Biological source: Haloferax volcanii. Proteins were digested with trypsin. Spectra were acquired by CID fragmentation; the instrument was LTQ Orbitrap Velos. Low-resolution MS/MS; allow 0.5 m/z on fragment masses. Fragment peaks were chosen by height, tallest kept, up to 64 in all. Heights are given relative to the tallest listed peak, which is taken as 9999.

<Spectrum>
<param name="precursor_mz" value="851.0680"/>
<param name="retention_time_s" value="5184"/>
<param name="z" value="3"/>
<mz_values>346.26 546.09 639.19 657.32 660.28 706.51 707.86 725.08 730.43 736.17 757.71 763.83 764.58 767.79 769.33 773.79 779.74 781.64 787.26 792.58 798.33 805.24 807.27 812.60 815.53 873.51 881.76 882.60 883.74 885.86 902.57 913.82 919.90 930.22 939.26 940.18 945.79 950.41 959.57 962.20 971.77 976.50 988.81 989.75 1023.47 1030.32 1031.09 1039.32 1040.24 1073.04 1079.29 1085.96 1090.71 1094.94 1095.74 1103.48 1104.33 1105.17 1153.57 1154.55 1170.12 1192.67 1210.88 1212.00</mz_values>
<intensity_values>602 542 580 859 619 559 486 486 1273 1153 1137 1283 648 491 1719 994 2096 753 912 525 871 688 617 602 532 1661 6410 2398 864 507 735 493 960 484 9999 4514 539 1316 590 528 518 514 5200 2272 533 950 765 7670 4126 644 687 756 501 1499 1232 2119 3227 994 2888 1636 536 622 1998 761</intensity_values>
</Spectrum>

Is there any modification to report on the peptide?
None.

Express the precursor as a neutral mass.
It is 2550.182 Da, since (m/z − 1.00728) × 3 gives that value.

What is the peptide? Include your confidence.
MDVETVDGFSGHADRQGLENFVK
Probability correct: 99%

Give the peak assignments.
346.26 = b(3); 657.32 = b(6)-H2O; 736.17 = y(13)²⁺ or y(20)³⁺; 769.33 = y(21)³⁺ or b(21)³⁺; 779.74 = y(14)²⁺; 873.51 = b(16)²⁺; 881.76 = y(16)²⁺; 939.26 = y(17)²⁺; 976.50 = b(9)-H2O; 988.81 = y(18)²⁺; 1039.32 = y(19)²⁺; 1090.71 = y(9); 1103.48 = y(20)²⁺; 1210.88 = y(22)²⁺